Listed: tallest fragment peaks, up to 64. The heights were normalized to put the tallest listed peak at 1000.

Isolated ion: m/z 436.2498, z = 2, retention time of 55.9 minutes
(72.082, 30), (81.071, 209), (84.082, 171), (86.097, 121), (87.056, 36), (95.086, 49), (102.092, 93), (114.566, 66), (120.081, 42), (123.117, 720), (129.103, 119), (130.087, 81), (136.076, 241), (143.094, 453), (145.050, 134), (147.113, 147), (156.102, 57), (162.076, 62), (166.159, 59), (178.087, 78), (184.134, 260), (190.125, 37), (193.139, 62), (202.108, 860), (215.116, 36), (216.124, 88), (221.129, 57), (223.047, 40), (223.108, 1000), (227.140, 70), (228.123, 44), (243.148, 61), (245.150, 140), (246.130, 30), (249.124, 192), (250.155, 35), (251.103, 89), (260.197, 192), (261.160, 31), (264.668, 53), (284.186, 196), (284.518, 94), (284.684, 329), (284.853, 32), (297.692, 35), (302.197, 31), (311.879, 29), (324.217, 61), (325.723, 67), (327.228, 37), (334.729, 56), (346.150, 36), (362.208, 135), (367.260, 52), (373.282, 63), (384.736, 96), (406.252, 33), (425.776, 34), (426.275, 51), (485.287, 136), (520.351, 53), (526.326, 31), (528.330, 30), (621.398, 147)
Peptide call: SYTFILK [secure]
PTMs: none; Calculated mass: 870.4851 Da; Bonds covered: 5 of 6; From protein: Large ribosomal subunit protein uL11c (rpl11, D1J714); Protein positions: 65-71; Protein's organism: Ectocarpus siliculosus; Order taken from the database: S1-Y2
Fragment annotation: 84.082 -> imm(K-NH3); 86.097 -> imm(L/I); 120.081 -> imm(F); 129.103 -> y1-H2O; 130.087 -> y1-NH3; 136.076 -> imm(Y); 147.113 -> y1; 223.108 -> a2; 251.103 -> b2; 260.197 -> y2; 302.197 -> y5-H2O^2; 362.208 -> internal TFI; 373.282 -> y3; 520.351 -> y4; 621.398 -> y5

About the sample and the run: Sample origin: Ectocarpus siliculosus. Sample conditions: strain: Ec32; material: histones from isolated nuclei; extract: acid-extracted histones, SDS-PAGE gel band, protease digest. Peptides were produced with trypsin as the protease. Spectra were recorded on Q Exactive HF-X using HCD fragmentation.